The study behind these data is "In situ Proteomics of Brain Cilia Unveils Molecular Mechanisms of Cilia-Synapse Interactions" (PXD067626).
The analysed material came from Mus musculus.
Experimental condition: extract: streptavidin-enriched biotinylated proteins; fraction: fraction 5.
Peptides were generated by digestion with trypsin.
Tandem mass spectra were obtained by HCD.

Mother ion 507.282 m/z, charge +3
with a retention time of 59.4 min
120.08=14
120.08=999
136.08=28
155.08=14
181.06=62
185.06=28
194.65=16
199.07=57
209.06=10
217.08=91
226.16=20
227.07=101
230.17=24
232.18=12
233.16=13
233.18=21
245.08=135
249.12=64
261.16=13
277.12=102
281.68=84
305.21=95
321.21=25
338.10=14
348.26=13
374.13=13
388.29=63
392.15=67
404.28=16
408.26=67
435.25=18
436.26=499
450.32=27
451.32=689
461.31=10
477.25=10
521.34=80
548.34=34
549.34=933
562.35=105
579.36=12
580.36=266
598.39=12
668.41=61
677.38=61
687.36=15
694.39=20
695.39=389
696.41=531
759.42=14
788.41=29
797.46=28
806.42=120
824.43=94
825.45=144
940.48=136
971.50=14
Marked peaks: 120.08: imm F, 217.08: internal ED-CO, 226.16: y1²⁺, 227.07: internal ED-H2O, 233.16: internal IF-CO, 245.08: internal ED, 249.12: internal FE-CO, 261.16: internal IF, 277.12: internal FE, 281.68: y2-H2O²⁺, 305.21: cleaved tag, 374.13: internal FED-H2O, 392.15: internal FED, 408.26: a1, 436.26: b1, 451.32: y1, 477.25: y5-H2O²⁺, 521.34: a2, 549.34: b2, 562.35: y2-H2O, 580.36: y2, 668.41: a3, 677.38: y3-H2O, 695.39: y3, 696.41: b3, 797.46: a4, 806.42: y4-H2O, 824.43: y4, 825.45: b4, 940.48: b5, 971.50: y5
Peptide matches:
1) [+304.2071]-MIFEDEK[+304.2071] (firm)
Mods: a TMTpro tag on the N-terminus and a TMTpro tag on K7
Formula: C56[13C]14H112N10[15N]4O20S
Bond coverage: 6 of 6
From protein: Cytoskeleton-associated protein 5 (Ckap5, A2AGT5)
Residues: 792-798
Neutral mass: 1518.824 Da
Order not fixed by the main ion series: none